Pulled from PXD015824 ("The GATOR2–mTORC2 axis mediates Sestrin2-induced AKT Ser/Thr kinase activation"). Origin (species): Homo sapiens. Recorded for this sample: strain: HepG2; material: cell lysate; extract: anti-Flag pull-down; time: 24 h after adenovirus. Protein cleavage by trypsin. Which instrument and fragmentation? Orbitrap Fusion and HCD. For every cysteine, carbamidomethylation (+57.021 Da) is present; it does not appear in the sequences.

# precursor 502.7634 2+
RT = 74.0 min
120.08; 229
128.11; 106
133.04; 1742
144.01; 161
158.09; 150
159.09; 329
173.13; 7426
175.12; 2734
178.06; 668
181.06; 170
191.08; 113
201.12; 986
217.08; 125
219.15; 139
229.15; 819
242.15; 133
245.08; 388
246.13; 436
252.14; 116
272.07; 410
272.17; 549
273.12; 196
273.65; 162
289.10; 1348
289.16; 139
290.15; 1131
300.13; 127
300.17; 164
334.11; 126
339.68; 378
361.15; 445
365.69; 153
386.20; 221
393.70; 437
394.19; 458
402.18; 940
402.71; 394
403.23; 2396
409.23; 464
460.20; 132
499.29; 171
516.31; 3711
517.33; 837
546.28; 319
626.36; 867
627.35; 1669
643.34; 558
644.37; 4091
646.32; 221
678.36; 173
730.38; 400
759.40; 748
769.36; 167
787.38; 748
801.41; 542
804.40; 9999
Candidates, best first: {"SLCQLLDR": "very high, 99%"}
PTMs: only the fixed ones
Monoisotopic mass: 1003.5121 Da
Precursor error: +0.2 ppm
Intensity explained: 80%
Bond coverage: 6 of 7
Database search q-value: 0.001
Protein match: Gem-associated protein 4 (GEMIN4, P57678)
Residues: 700-707
Organism: Homo sapiens
Neutral mass: 1003.512 Da
Interpreted peaks: 133.04 is Imm-C(cam) | 158.09 is y1-NH3 | 173.13 is a2 | 175.12 is y1 | 201.12 is b2 | 242.15 is internal QL | 273.12 is y2-NH3 | 289.10 is internal CQ | 290.15 is y2 | 361.15 is b3 | 386.20 is y3-NH3 | 393.70 is y6-H2O++ | 394.19 is y6-NH3++ | 402.18 is internal LCQ | 402.71 is y6++ | 403.23 is y3 | 499.29 is y4-NH3 | 516.31 is y4 | 626.36 is y5-H2O | 627.35 is y5-NH3 | 644.37 is y5 | 787.38 is y6-NH3 | 804.40 is y6